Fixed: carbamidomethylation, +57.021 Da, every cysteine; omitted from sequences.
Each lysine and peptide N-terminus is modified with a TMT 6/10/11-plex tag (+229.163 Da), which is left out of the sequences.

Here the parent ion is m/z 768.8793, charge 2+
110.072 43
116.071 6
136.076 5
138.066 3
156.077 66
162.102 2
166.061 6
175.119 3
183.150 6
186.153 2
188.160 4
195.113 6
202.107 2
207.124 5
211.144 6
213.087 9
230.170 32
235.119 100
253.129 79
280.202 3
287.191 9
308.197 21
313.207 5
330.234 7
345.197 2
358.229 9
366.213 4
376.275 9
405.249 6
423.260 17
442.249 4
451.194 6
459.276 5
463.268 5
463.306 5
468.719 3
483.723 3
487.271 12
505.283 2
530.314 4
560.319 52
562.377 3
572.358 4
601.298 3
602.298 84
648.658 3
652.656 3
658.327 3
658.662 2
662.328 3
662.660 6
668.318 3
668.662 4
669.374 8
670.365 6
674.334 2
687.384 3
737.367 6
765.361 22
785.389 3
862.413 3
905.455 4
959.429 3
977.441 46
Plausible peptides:
1) GAEDYPDPPLPH (prob. 99%)
PTMs: only the fixed ones | Elemental formula: C67[13C]4H102N15[15N]O22 | Error: -1.2 ppm | Intensity explained: 80% | Cleavages seen: 11 of 11 | Organism: Mus musculus | Order not shown by the fragments: none
Interpreted peaks:
110.072 immonium H
136.076 immonium Y
138.066 y(1)-H2O
156.077 y(1)
183.150 int(PL-CO)
195.113 int(PP)
211.144 int(PL)
213.087 int(PD)
230.170 tag ion
235.119 y(2)-H2O
253.129 y(2)
287.191 b(1)
308.197 int(PPL)
330.234 a(2)
358.229 b(2)
366.213 y(3)
405.249 int(PPLP)
459.276 a(3)
463.268 y(4)
487.271 b(3)
560.319 y(5)
602.298 b(4)
737.367 a(5)
765.361 b(5)
862.413 b(6)
959.429 b(7)-H2O
977.441 b(7)

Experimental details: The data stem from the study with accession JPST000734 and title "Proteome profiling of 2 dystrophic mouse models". Sample species: Mus musculus. Recorded for this sample: strain: C57BL/6 background; material: tibialis anterior muscle; health: mixed: healthy and Duchenne muscular dystrophy models; time: 16 weeks of age; multiplexed genotypes: wild type, mdx, mdx52 (3 mice each); fraction: IEF fraction 11. The protease here was trypsin. Instrument: Q Exactive, HCD.